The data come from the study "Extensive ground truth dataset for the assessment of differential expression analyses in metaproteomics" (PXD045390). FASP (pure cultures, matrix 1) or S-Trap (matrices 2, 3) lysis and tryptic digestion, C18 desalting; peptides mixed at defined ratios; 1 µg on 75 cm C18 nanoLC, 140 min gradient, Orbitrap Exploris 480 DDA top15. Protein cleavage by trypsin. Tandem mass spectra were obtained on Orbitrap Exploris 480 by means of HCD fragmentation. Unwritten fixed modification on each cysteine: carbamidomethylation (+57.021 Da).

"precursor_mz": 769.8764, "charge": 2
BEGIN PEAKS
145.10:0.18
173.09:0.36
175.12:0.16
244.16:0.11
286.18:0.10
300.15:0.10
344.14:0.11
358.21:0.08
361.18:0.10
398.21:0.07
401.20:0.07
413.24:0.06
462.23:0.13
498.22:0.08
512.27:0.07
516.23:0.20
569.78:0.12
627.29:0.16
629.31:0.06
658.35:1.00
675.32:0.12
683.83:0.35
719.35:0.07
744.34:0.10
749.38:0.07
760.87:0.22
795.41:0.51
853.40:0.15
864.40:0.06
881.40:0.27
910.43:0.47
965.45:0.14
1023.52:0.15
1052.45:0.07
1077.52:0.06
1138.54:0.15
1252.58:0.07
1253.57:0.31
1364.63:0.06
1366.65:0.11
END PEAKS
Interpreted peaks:
658.35  y(6)
795.41  y(7)
910.43  y(8)
173.09  b(2)
683.83  y(12)^2
1253.57  y(11)
881.40  b(8)
760.87  precursor-H2O^2
516.23  b(5)
145.10  a(2)
175.12  y(1)
627.29  y(11)^2
1138.54  y(10)
853.40  a(8)
1023.52  y(9)
462.23  y(4)
569.78  y(10)^2
675.32  y(12)-NH3^2
344.14  internal-LDD
1366.65  y(12)
744.34  b(7)
361.18  y(3)
286.18  b(3)
300.15  internal-ALD
498.22  b(5)-H2O
719.35  y(13)^2
401.20  b(4)
512.27  y(9)^2
398.21  y(7)^2
1077.52  b(10)
1364.63  b(13)
629.31  b(6)
Best match: TALDDIDHPVTGER
Certainty: 99%
Chemical formula: C64H103N19O25
Precursor error: +0.6 ppm
Explained intensity: 90%
Bonds covered: 11 of 13